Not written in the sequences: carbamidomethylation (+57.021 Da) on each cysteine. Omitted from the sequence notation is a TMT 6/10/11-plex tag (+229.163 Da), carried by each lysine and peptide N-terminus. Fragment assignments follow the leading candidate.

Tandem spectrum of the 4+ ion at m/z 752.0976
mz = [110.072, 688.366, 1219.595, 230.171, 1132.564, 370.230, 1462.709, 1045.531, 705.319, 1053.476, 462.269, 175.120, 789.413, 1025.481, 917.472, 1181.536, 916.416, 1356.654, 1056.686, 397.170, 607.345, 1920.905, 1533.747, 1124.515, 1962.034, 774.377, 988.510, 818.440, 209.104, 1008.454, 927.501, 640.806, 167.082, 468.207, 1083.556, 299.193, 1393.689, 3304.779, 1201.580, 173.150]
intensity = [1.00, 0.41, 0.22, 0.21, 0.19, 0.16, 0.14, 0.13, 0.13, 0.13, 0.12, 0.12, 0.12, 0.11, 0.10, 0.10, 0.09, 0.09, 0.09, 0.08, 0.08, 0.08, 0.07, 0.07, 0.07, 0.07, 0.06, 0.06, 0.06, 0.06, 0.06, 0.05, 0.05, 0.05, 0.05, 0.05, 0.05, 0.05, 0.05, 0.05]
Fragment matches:
175.120  y1 +R
462.269  y4 +SLS
688.366  y6 +PE
789.413  y7 +T
917.472  y8 +Q
988.510  y9 +A
1045.531  y10 +G
1132.564  y11 +S
1219.595  y12 +S
1356.654  y13 +H
397.170  b1 +S[+79.9663]
468.207  b2 +A
1201.580  y12-H2O
370.230  b2-H3PO4
705.319  b5-H3PO4
916.416  b7-H3PO4
1053.476  b8-H3PO4
1124.515  b9-H3PO4
1181.536  b10-H3PO4
640.806  b11-H3PO4 2+
1393.689  b12-H3PO4
209.104  int HA
110.072  immonium H
230.171  intact tag
Top candidate: S[+79.9663]APAS[+79.9663]PNHAGVLSAHSSGAQTPESLSR
ID confidence: very strong, 99%
Molecular formula: C116[13C]4H196N37[15N]O48P2; Mass error: -1.0 ppm; Matched intensity: 77%; Neutral mass: 3004.361 Da

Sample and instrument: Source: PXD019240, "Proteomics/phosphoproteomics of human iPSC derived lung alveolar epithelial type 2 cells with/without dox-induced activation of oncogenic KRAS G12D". The biological material was derived from Homo sapiens. Conditions of this sample: strain: iPSC line with NKX2-1 GFP and SFTPC tdTomato reporters; material: iPSC-derived alveolar epithelial type 2 cells; genotype: doxycycline-inducible KRAS G12D in AAVS1; extract: phosphopeptide enrichment; tmt mix: doxycycline vs vehicle. Protease used: trypsin. The spectra were recorded on Q Exactive HF-X. Processing: isotope clusters collapsed and converted to charge 1; other peaks left as measured.